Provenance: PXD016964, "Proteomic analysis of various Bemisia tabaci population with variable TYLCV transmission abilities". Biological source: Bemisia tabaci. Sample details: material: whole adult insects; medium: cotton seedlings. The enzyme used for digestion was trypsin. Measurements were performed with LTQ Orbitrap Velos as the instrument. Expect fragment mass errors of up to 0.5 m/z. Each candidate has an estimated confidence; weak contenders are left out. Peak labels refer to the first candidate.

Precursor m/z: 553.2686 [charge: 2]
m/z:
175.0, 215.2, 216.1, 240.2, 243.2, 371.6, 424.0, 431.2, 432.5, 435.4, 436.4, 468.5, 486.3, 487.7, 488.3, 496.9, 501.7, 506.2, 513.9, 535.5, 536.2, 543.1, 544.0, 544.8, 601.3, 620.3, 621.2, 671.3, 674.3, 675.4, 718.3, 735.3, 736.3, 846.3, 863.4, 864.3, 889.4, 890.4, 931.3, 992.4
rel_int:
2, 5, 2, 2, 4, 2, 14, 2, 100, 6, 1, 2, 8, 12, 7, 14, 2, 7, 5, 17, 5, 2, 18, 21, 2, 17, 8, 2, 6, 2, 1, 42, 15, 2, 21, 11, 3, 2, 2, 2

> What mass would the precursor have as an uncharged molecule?
A neutral mass of 1104.523 Da follows from (m/z − 1.00728) × 2.

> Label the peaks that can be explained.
[(506.2, "y4"), (620.3, "y5"), (735.3, "y6"), (863.4, "y7"), (432.5, "y7^2"), (496.9, "y8^2"), (243.2, "b2"), (486.3, "b4"), (671.3, "b6"), (931.3, "b8"), (488.3, "y4-H2O"), (487.7, "y8-H2O^2"), (215.2, "a2"), (544.0, "parent-H2O^2"), (621.2, "y5 isotope"), (736.3, "y6 isotope"), (864.3, "y7 isotope")]

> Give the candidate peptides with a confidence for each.
LEKDNAMER
How sure: very high, 99%

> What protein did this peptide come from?
Tropomyosin-2 isoform X32 (A0A7S5HG24), residues 13 to 21; number of other genes with the same peptide: 1.